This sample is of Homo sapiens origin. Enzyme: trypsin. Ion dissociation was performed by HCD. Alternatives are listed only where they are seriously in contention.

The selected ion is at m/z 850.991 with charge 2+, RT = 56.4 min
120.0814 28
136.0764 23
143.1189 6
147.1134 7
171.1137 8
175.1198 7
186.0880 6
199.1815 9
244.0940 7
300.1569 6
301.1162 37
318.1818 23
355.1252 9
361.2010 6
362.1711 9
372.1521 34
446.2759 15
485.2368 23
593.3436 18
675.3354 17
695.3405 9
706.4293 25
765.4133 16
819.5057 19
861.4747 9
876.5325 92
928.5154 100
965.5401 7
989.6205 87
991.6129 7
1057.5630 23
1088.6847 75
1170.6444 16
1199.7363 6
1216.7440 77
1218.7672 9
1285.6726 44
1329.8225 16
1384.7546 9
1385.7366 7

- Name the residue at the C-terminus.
  The residue is arginine (R).

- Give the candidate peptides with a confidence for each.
  1) ANDALQVLGLLFSLAR (near certain, 99%)

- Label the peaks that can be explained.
  175.1198 → y1 +R
446.2759 → y4 +SLA
593.3436 → y5 +F
706.4293 → y6 +L
819.5057 → y7 +L
876.5325 → y8 +G
989.6205 → y9 +L
1088.6847 → y10 +V
1216.7440 → y11 +Q
1329.8225 → y12 +L
186.0880 → b2 +AN
301.1162 → b3 +D
372.1521 → b4 +A
485.2368 → b5 +L
355.1252 → b4-NH3
695.3405 → b7-NH3
143.1189 → int(LG-CO)
171.1137 → int(LG)
300.1569 → int(DAL)
120.0814 → imm. F

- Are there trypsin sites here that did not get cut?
  The peptide contains none.

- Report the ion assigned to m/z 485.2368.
  m/z 485.2368 is due to b5, that is, the first 5 residues (ANDAL), charge 1+.

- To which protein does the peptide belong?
  Receptor tyrosine-protein kinase erbB-3 (ERBB3, P21860), residues 3 to 18.